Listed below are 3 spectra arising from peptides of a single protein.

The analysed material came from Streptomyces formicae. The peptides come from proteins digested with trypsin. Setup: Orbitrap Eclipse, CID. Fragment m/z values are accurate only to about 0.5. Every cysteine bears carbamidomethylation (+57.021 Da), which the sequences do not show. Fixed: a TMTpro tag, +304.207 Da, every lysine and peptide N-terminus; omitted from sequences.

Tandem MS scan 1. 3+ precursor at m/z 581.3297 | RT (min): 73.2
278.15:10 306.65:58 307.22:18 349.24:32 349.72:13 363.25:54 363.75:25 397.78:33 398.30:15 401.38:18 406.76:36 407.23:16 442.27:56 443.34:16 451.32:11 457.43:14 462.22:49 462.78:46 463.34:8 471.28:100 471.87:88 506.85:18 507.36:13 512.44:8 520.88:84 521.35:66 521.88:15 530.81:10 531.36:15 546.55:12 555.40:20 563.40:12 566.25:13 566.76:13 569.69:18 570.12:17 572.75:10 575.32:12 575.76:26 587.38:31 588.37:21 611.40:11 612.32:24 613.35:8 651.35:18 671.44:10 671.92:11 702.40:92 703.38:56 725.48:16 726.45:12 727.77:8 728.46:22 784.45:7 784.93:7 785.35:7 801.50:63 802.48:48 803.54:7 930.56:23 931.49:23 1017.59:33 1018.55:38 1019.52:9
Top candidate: HLGLSEVDGELLR
Reliability: confident
Peak assignments:
ion	m/z
b6++	471.28
y6	702.40
b7++	520.88
y7	801.50
b3++	306.65
b1	442.27
b4++	363.25
b5++	406.76
y9	1017.59
y5	587.38
b3	612.32
y8	930.56
b2	555.40
y12++	651.35
y3 or y7++	401.38
b4	725.48
b1 isotope	443.34
precursor-H2O+++	575.32
b2++	278.15
b10++	671.44
b3 isotope	613.35
b11++	727.77
b12++	784.93

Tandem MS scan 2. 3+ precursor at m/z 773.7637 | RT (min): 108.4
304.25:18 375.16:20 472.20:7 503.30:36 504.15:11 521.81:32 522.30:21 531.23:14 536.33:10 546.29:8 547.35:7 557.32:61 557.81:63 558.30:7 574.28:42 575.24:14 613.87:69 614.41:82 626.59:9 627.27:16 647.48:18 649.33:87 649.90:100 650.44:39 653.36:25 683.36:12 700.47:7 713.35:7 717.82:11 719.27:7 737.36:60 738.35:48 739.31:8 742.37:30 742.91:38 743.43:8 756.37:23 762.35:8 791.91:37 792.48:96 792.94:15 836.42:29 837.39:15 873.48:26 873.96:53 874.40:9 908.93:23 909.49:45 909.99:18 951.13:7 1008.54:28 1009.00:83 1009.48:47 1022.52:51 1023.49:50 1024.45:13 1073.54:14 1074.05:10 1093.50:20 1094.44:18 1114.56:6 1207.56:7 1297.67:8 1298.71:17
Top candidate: LGATPAQVALAWVYAQAER
Reliability: confident
Peak assignments:
ion	m/z
b11++	649.33
b17++	1009.00
b10++	613.87
b9++	557.81
y6	737.36
b14++	873.96
y8	1022.52
b15++	909.49
y5	574.28
b12++	742.91
b13++	791.91
y4	503.30
y7	836.42
y3	375.16
y9	1093.50
y2	304.25
b4	647.48
y9 isotope	1094.44
y7 isotope	837.39
b18++	1073.54
y5 isotope	575.24
y4 isotope	504.15
b11	1297.67
b3	546.29
y6-H2O	719.27
b7++	472.20

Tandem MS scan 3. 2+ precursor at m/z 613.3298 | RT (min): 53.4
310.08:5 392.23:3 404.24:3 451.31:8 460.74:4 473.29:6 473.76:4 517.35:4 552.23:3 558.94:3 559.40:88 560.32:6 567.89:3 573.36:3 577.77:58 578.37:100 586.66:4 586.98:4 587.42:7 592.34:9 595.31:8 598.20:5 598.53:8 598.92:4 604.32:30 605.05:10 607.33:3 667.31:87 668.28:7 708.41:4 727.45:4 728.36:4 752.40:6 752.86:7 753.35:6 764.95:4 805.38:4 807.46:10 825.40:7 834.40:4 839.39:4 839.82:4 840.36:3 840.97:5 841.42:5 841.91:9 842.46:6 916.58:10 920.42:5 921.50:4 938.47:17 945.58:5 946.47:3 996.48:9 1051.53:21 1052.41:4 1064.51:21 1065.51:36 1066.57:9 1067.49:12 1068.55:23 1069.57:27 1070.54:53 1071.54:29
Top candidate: SCDASLLR
Reliability: confident
Peak assignments:
ion	m/z
y5	559.40
b3	667.31
precursor-H2O++	604.32
b7	1051.53
b6	938.47
b5-H2O	807.46
b5	825.40
b3 isotope	668.28
y5 isotope	560.32
b6-H2O	920.42
y7	834.40
b7 isotope	1052.41
b2	552.23
b1	392.23

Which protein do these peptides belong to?
Aldo-keto reductase (KY5_0368, A0A291Q1L5).

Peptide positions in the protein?
SCDASLLR (106-113), HLGLSEVDGELLR (151-163), LGATPAQVALAWVYAQAER (253-271).

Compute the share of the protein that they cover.
40 of 330 residues; coverage 12%.